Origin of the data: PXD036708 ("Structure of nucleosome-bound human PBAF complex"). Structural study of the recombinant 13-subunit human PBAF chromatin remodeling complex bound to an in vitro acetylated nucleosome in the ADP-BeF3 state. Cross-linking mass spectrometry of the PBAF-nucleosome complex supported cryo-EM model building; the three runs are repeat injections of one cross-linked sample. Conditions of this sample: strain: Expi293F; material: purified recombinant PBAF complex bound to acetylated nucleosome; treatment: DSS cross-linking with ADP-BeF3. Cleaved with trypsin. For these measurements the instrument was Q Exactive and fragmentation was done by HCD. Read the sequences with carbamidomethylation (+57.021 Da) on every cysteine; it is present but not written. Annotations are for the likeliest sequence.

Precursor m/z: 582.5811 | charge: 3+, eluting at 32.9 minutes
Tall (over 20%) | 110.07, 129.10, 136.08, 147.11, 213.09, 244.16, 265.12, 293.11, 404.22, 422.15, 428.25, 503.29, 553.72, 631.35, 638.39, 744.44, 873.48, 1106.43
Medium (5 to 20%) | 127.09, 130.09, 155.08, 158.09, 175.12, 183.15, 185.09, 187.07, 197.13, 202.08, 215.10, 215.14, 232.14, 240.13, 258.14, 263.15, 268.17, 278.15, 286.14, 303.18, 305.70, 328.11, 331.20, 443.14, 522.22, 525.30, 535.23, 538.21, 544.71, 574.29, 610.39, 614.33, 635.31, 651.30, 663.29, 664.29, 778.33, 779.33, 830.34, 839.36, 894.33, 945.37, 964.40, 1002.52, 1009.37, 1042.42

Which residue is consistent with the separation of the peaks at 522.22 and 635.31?
A residue mass of 113.08, that of leucine or isoleucine (L/I), matches the observed gap of 113.09.

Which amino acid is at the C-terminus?
K, lysine.

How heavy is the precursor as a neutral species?
Neutral mass: 1744.721 Da; formula: (m/z − 1.00728) × 3.

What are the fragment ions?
{"y1-H2O+": 129.10, "y1-NH3+": 130.09, "imm. Y": 136.08, "y1+": 147.11, "a2+": 202.08, "y2+": 278.15, "y4+": 522.22, "y5+": 635.31, "b7+": 778.33, "y7+": 839.36, "b9+": 964.40}

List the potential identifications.
1. NDKYAGEEGM[Oxidation]IEDMK: very likely, 95%
Another precursor seems to contribute: YEELQVTAGR, 2+, precursor 583.29. Ions: y1+ 175.12, y2+ 232.14, b2+ 293.11, y3+ 303.18, y4+ 404.22, b3+ 422.15, y5+ 503.29, y6+ 631.35, b5+ 663.29, y7+ 744.44, y8+ 873.48, y9+ 1002.52